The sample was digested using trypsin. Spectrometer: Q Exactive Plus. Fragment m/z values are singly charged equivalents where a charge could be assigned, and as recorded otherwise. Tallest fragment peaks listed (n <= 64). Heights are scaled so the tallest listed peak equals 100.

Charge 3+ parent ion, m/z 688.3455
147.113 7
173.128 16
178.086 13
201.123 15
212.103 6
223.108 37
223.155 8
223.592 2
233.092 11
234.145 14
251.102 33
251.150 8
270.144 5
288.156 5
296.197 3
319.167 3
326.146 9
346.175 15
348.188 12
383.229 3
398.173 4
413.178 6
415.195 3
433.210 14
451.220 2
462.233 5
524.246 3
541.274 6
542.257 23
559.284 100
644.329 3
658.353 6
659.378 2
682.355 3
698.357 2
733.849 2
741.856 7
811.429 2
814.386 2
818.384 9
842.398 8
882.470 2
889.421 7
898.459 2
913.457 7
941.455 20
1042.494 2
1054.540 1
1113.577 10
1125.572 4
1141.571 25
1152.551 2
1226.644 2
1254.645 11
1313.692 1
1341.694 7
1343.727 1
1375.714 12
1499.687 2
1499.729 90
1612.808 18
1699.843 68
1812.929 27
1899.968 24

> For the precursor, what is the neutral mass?
By the relation M = (m/z − 1.00728) × 3, M is 2062.015 Da.

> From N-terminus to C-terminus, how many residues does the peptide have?
18 residues in total.

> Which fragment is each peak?
559.284 y5 | 1499.729 y13 | 1699.843 y15 | 223.108 a2 | 251.102 b2 | 1812.929 y16 | 1899.968 y17 | 542.257 y5-NH3 | 1612.808 y14 | 173.128 internal SI-CO | 346.175 b3-H2O | 201.123 internal SI | 433.210 b4-H2O | 234.145 y2 | 348.188 y3 | 233.092 b2-H2O | 818.384 y7 | 326.146 internal PNN | 889.421 y8 | 741.856 y13-NH3 2+ | 147.113 y1 | 212.103 internal PN | 413.178 internal PNNS | 658.353 y6 | 541.274 y5-H2O | 462.233 y4 | 288.156 internal SIS | 270.144 internal SIS-H2O | 644.329 y11 2+ | 682.355 internal PDRELA | 451.220 b4 | 898.459 y16-NH3 2+

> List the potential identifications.
YSISLPDRELAC[Carbamidomethyl]VPNNSK
Certainty: very strong, 99%
Other possibilities: none